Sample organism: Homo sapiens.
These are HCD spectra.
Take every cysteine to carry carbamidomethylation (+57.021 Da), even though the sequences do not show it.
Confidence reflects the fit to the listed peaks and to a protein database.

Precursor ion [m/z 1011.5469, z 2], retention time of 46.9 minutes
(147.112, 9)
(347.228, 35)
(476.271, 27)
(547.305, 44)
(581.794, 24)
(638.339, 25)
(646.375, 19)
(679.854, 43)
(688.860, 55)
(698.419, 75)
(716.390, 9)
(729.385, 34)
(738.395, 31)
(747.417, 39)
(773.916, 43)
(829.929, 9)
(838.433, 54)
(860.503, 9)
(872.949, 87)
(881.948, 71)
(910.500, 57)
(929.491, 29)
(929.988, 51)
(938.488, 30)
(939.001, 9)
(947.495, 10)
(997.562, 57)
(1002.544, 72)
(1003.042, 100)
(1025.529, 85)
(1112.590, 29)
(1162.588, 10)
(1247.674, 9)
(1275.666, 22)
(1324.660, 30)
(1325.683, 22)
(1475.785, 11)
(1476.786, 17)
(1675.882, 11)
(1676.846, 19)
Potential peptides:
1. RLLSVEPDDHLTVAESLK | 0.99
Modifications: none
Molecular formula: C88H148N24O30
Monoisotopic mass: 2021.0793 Da
Precursor mass error: -0.0 ppm
Explained intensity: 95%
Protein match: RCC1 and BTB domain-containing protein 2 (RCBTB2, O95199)
Position in protein: 368-385
Protein's organism: Homo sapiens
Observed mass: 2021.079 Da
Residues the ladder does not order: R1-E6, P7-D8
Assignments: 147.112 y1 | 347.228 y3 | 476.271 y4 | 547.305 y5 | 581.794 b10++ | 638.339 b11++ | 646.375 y6 | 679.854 b12-H2O++ | 688.860 b12++ | 698.419 b6 | 729.385 b13-H2O++ | 738.395 b13++ | 747.417 y7 | 773.916 b14++ | 829.929 b15-NH3++ | 838.433 b15++ | 860.503 y8 | 872.949 b16-H2O++ | 881.948 b16++ | 910.500 b8 | 929.491 b17-H2O++ | 929.988 b17-NH3++ | 938.488 b17++ | 997.562 y9 | 1002.544 precursor-H2O++ | 1003.042 precursor-NH3++ | 1025.529 b9 | 1112.590 y10 | 1162.588 b10 | 1247.674 a11 | 1275.666 b11 | 1324.660 y12 | 1475.785 b13 | 1476.786 b13 isotope | 1675.882 b15